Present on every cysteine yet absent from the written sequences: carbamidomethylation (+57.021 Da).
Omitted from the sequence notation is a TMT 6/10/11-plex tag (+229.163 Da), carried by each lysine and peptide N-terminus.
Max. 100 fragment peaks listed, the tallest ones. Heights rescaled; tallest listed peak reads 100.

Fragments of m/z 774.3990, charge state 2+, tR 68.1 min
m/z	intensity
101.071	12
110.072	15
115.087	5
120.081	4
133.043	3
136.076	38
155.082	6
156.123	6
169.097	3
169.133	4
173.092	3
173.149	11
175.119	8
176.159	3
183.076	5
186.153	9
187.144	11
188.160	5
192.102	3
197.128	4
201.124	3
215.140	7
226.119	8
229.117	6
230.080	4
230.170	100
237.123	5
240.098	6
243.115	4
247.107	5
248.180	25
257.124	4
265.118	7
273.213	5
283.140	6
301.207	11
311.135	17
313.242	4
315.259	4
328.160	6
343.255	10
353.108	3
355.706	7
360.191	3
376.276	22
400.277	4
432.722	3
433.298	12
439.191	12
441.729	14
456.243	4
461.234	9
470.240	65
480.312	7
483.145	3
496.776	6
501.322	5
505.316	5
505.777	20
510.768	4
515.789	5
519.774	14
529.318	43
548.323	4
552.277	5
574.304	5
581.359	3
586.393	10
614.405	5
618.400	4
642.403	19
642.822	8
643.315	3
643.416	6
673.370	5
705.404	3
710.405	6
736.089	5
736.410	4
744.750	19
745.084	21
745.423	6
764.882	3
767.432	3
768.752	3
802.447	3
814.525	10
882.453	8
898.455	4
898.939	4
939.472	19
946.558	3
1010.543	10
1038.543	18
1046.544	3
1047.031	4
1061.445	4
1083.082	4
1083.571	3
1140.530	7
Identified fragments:
- b1+, 343.255
- b2+, 480.312
- b3+, 581.359
- b4+, 710.405
- b5+, 767.432
- b6+, 882.453
- b6++, 441.729
- b7+, 939.472
- b7++, 470.240
- b8+, 1038.543
- b8++, 519.774
- y2-NH3+, 229.117
- b6-H2O++, 432.722
- b7-H2O++, 461.234
- b8-H2O++, 510.768
- b10-H2O++, 642.822
- a1+, 315.259
- a8+, 1010.543
- imm. H, 110.072
- imm. Y, 136.076
- cleaved tag, 230.170
Ranked matches:
* LHTEGDGVYTLN: almost certain
Modifications: only the fixed ones | Formula: C65[13C]4H107N16[15N]O23 | Precursor mass error: +0.3 ppm | Bonds covered: 8 of 11 | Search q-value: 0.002 | Observed mass: 1546.783 Da

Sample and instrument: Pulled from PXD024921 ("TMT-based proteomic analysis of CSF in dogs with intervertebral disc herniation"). The sample was sourced from Canis lupus familiaris. Conditions of this sample: material: cerebrospinal fluid; multiplexed groups: intervertebral disc herniation and healthy control, with pooled internal standard. Peptides were produced with trypsin as the protease. The mass spectrometer used for acquisition was Q Exactive Plus.